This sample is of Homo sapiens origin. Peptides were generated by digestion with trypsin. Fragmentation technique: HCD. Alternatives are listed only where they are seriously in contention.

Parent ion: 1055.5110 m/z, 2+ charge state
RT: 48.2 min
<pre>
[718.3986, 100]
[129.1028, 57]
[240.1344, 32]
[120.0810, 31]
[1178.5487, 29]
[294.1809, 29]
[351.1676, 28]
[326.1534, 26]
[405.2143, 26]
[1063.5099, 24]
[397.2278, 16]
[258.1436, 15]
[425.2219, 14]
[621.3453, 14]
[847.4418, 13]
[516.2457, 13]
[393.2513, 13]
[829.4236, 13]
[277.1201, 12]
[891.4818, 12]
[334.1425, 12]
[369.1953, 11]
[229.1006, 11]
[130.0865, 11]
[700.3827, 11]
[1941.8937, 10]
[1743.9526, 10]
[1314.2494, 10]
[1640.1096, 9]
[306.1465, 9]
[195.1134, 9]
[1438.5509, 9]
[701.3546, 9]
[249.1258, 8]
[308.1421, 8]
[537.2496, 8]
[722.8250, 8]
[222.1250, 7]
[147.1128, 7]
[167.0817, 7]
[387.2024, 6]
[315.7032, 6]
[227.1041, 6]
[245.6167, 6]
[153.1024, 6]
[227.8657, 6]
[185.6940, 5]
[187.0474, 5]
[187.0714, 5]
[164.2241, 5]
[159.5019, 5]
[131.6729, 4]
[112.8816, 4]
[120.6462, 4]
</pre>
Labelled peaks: [(120.0810, "imm. F"), (129.1028, "y1-H2O"), (130.0865, "y1-NH3"), (147.1128, "y1"), (187.0714, "internal-EG"), (195.1134, "internal-PP"), (227.1041, "internal-EP"), (229.1006, "internal-PM"), (240.1344, "b2-H2O"), (249.1258, "internal-FE-CO"), (258.1436, "b2"), (277.1201, "internal-FE"), (294.1809, "y2"), (326.1534, "internal-PPM"), (334.1425, "internal-FEG"), (387.2024, "b3-H2O"), (393.2513, "y3"), (405.2143, "b3"), (425.2219, "internal-PPMV"), (516.2457, "b4-H2O"), (621.3453, "y5"), (718.3986, "y6"), (829.4236, "y7-H2O"), (847.4418, "y7"), (1063.5099, "y9"), (1178.5487, "y10")]
Sequences that fit:
1. EKFEGVELN[+0.9840]TDEPPMVFK (prob. 99%)
Mods: deamidation on N9 | Chemical formula: C95H144N20O32S | Monoisotopic mass: 2108.9976 Da | Precursor mass error: +4.7 ppm | Share of listed intensity explained: 70% | Protein: Ubiquitin carboxyl-terminal hydrolase 14 (USP14, P54578) | Location: 13-30 | Protein's organism: Homo sapiens